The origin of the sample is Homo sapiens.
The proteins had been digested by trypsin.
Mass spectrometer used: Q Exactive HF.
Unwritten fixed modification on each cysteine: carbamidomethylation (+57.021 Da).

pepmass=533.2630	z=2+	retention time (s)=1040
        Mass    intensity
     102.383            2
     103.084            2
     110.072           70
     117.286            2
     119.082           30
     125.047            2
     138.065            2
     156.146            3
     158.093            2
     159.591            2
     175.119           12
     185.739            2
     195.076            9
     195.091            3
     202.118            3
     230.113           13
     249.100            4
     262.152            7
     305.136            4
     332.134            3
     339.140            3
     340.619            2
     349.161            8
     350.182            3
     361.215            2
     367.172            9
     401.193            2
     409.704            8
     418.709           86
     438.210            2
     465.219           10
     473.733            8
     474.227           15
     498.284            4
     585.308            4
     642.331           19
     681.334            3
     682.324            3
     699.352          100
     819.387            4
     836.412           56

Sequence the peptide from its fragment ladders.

Charge 2+ and m/z 533.2630 put the neutral mass of the precursor at 1064.511 Da.

y series, read from the C-terminus, beginning at water plus a proton (19.018):
y1 175.119: +156.101 = R
y2 262.152: +87.033 = S
y3 361.215: +99.063 = V
y5 585.308: +224.093 = maybe H + S; order not shown
y6 642.331: +57.023 = G
y7 699.352: +57.021 = G
y8 836.412: +137.060 = H
Delta (MH+ - last y): 229.11 = maybe Q + T; order not shown

b series from the N-terminal end, starting value H+ (1.007):
b2 230.113: +229.106 = maybe Q + T; order not shown
b3 367.172: +137.059 = H

Result: <gap 229.106>HGG<gap 224.093>VSR, incomplete where a mass is shown.

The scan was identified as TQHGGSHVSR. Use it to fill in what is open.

TQ accounts for the 229.106 gap (calc. 229.106).
SH accounts for the 224.093 gap (calc. 224.091).
The whole peptide comes to 1064.511 Da, against 1064.511 measured.

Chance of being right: 99%
Marked peaks: 110.072 H immonium, 158.093 y1-NH3, 175.119 y1, 202.118 a2, 230.113 b2, 262.152 y2, 339.140 internal HGGS, 349.161 b3-H2O, 350.182 y7++, 361.215 y3, 367.172 b3, 409.704 y8-H2O++, 418.709 y8++, 473.733 y9-H2O++, 474.227 y9-NH3++, 585.308 y5, 642.331 y6, 682.324 y7-NH3, 699.352 y7, 819.387 y8-NH3, 836.412 y8